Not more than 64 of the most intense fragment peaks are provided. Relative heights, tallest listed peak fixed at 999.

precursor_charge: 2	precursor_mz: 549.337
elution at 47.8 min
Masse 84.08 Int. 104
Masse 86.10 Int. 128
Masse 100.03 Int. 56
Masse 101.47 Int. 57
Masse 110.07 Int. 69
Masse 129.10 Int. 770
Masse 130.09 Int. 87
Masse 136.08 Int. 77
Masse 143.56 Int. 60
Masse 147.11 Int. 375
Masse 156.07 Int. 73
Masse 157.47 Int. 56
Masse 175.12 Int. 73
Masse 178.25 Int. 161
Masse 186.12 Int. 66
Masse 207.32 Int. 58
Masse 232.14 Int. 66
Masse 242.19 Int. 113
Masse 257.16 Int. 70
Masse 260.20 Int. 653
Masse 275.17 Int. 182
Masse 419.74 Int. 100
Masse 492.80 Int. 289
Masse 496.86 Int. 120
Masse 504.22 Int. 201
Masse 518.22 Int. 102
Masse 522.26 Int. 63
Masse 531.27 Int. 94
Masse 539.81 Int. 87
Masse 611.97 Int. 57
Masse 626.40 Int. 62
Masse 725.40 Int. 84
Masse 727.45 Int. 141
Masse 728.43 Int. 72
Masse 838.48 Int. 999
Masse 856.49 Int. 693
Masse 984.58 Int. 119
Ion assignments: 147.11 -> y1, 260.20 -> y2, 727.45 -> y6, 856.49 -> y7, 984.58 -> y8, 492.80 -> y8++, 242.19 -> b2, 626.40 -> b5, 838.48 -> b7, 419.74 -> b7++, 129.10 -> y1-H2O, 130.09 -> y1-NH3, 84.08 -> imm K-NH3, 86.10 -> imm L/I
First choice: IKEVRPDIK
Posterior probability: 0.99
Molecular formula: C49H88N14O14
Share of listed intensity explained: 70%
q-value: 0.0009
Neutral mass: 1096.659 Da

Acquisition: Sample details: organism: Saccharomyces cerevisiae. Peptides were generated by digestion with trypsin. Precursors were fragmented using HCD.